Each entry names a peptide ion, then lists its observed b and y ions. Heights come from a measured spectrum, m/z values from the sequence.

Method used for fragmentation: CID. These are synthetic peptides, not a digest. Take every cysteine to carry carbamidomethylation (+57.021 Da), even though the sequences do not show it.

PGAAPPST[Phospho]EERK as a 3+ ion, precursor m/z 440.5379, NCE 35
147.113 7 y1
152.111 3 y2++
155.081 10 b2
216.632 3 y3++
226.119 20 b3
281.153 17 y4++
297.156 47 b4
303.214 30 y2
371.660 7 y5++
394.208 100 b5
415.176 23 y6++
432.257 87 y3
463.703 47 y7++
491.261 17 b6
512.229 100 y8++
547.748 27 y9++
561.299 30 y4
578.293 20 b7
583.266 30 y10++
587.250 10 b11++
611.777 100 y11++
888.350 3 b9
1017.392 7 b10

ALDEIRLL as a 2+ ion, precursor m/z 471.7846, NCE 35
185.128 26 b2
245.186 13 y2
300.155 13 b3
349.695 2 b6++
379.724 8 y6++
401.287 28 y3
406.237 8 b7++
429.198 16 b4
436.266 5 y7++
514.371 29 y4
542.282 11 b5
643.414 19 y5
698.383 15 b6
758.441 100 y6
811.467 13 b7

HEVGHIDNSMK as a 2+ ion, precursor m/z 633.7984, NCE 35
267.109 27 b2
278.153 2 y2
365.185 3 y3
366.177 12 b3
423.199 5 b4
451.709 5 b8++
479.228 30 y4
495.225 16 b9++
500.748 2 y9++
560.258 14 b5
565.269 13 y10++
594.255 19 y5
673.342 11 b6
707.339 12 y6
788.369 32 b7
844.398 12 y7
901.420 51 y8
902.411 16 b8
989.444 5 b9
1000.488 100 y9
1120.484 9 b10
1129.531 14 y10

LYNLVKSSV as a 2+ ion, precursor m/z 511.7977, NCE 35
205.118 6 y2
277.155 34 b2
292.150 7 y3
366.226 7 b6++
373.724 4 y7++
391.198 27 b3
420.245 32 y4
453.258 98 b8++
455.256 4 y8++
504.282 27 b4
519.314 52 y5
603.350 22 b5
632.398 24 y6
731.445 5 b6
746.441 100 y7
818.477 6 b7
905.509 28 b8
909.504 4 y8

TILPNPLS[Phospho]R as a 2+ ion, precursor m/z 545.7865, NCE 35
175.119 8 y1
215.139 33 b2
276.631 3 y4++
328.223 29 b3
333.652 4 y5++
342.117 2 y2
382.179 20 y6++
425.276 4 b4
438.721 99 y7++
455.201 5 y3
495.263 7 y8++
539.319 10 b5
552.254 3 y4
636.372 1 b6
666.297 7 y5
749.456 1 b7
763.350 100 y6
876.434 36 y7
916.454 7 b8

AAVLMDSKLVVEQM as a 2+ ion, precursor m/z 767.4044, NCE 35
242.150 4 b3
278.117 9 y2
355.234 7 b4
407.159 20 y3
486.274 13 b5
506.228 33 y4
514.794 4 b10++
564.328 6 b11++
601.301 13 b6
605.296 15 y5
628.850 15 b12++
646.833 6 y11++
688.333 9 b7
692.879 39 b13++
696.367 9 y12++
718.380 13 y6
731.886 22 y13++
816.428 13 b8
846.475 4 y7
929.512 13 b9
933.507 7 y8
1028.581 100 b10
1048.534 17 y9
1127.649 80 b11
1179.575 13 y10
1256.692 24 b12
1292.659 4 y11